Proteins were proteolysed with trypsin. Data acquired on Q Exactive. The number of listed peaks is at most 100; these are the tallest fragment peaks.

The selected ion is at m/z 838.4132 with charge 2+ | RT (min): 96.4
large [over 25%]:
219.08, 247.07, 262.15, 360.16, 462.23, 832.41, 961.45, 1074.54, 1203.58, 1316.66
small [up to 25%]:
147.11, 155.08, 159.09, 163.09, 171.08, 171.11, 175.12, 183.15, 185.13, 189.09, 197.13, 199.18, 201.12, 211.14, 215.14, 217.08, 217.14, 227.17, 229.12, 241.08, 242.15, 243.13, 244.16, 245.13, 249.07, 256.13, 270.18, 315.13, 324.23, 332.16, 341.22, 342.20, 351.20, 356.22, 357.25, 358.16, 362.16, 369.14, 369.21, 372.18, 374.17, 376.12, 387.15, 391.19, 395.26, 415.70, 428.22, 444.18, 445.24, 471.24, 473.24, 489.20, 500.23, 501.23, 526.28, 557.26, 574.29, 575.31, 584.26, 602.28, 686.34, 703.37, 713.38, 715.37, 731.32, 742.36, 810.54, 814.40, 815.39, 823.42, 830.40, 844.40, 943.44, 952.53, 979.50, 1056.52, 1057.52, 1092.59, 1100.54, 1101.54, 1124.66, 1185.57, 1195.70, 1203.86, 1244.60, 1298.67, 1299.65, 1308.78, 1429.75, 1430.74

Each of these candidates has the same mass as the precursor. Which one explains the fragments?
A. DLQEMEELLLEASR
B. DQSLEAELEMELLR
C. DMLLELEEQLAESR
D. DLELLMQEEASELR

C = DMLLELEEQLAESR. How many b and y ions match? 5 for A, 1 for B, 18 for C and 7 for D.

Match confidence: 99%
Ion assignments: 175.12: y1 | 185.13: int. LA | 189.09: int. ES-CO | 199.18: int. LL-CO | 215.14: int. LE-CO | 217.08: int. ES | 217.14: int. ML-CO | 219.08: a2 | 227.17: int. LL | 242.15: int. QL | 243.13: int. LE | 245.13: int. ML | 247.07: b2 | 262.15: y2 | 332.16: a3 | 356.22: int. LLE | 360.16: b3 | 372.18: int. ELE | 387.15: int. EEQ | 391.19: y3 | 445.24: a4 | 462.23: y4 | 473.24: b4 | 500.23: int. LEEQ | 574.29: a5 | 575.31: y5 | 602.28: b5 | 686.34: y6-NH3 | 703.37: y6 | 715.37: b6 | 814.40: y7-H2O | 815.39: y7-NH3 | 832.41: y7 | 844.40: b7 | 943.44: y8-H2O | 961.45: y8 | 1056.52: y9-H2O | 1057.52: y9-NH3 | 1074.54: y9 | 1185.57: y10-H2O | 1203.58: y10 | 1316.66: y11 | 1429.75: y12 | 1430.74: y12 13C